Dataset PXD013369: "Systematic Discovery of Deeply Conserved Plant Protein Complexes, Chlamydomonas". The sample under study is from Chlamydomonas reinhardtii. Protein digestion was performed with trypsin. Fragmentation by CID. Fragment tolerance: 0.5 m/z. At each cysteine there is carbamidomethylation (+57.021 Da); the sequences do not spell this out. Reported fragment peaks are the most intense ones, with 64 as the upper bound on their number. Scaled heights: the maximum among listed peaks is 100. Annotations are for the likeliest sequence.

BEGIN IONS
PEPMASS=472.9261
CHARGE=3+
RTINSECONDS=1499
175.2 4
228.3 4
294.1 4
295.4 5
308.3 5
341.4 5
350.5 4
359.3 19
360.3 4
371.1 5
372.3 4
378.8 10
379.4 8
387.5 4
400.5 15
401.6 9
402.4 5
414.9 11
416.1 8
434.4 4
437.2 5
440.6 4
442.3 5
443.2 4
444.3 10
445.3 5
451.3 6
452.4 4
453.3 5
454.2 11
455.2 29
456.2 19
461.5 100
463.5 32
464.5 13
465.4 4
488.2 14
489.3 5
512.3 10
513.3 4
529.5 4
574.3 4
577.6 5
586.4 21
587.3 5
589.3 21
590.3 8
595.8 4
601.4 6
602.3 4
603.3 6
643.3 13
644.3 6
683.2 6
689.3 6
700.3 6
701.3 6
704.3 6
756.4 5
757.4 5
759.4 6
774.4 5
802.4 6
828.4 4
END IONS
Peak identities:
- 175.2: y1
- 228.3: b2
- 359.3: y3 or y6^2+
- 378.8: y7-H2O^2+
- 414.9: b9^2+
- 444.3: y8-H2O^2+
- 453.3: y8^2+
- 488.2: y4
- 489.3: y4 isotope
- 512.3: b6
- 513.3: b6 isotope
- 586.4: y12-H2O^2+
- 589.3: y5
- 590.3: y5 isotope
- 643.3: b7
- 644.3: b7 isotope
- 774.4: y7
- 828.4: b9
Candidate sequences:
* VKGGGLMGQTEAIR (confidence 0.99)
Elemental formula: C59H105N19O19S
Matched intensity: 29%
Backbone bonds with an ion: 6 of 13
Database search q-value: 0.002
Protein match: Small ribosomal subunit protein uS9c (rps9, O20029)
Location: 98-111
Stretches of unproven order: V1-K2, G3-L6, G8-Q9, E11-I13